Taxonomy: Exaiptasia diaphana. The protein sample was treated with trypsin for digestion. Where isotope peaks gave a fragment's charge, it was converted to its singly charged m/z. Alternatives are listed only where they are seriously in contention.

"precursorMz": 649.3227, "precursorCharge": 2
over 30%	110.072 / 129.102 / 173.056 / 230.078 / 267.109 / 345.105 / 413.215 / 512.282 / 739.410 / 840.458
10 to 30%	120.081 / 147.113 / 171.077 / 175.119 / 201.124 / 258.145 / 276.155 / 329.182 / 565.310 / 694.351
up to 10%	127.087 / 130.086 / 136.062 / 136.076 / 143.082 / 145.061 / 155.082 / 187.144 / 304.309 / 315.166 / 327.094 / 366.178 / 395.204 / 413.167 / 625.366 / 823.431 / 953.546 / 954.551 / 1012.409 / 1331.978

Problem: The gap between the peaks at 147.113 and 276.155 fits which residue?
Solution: A difference of 129.042 is observed; it matches glutamate (E), residue mass 129.043.

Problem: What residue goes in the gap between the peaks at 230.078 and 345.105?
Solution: Here the gap is 115.027, a match for aspartate (D) with its residue mass of 115.027.

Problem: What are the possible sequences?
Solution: DGGDLTNLVHEK (prob. 99%)

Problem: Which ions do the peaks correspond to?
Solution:
- y1, 147.113
- y2, 276.155
- y3, 413.215
- y4, 512.282
- y5, 625.366
- y6, 739.410
- y7, 840.458
- y8, 953.546
- b2, 173.056
- b3, 230.078
- b4, 345.105
- y1-H2O, 129.102
- y1-NH3, 130.086
- y2-H2O, 258.145
- y3-H2O, 395.204
- y7-NH3, 823.431
- b4-H2O, 327.094
- a2, 145.061
- int HE, 267.109
- int LTN, 329.182
- int VHE, 366.178
- imm. H, 110.072
- y8 isotope, 954.551

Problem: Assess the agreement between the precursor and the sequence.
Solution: Calculated m/z: 649.3228; error: -0.1 ppm.

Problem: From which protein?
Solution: Adenosylhomocysteinase (A0A913XDP4), residues 134 to 145.

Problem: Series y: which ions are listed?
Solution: y1, y2, y3, y4, y5, y6, y7 and y8.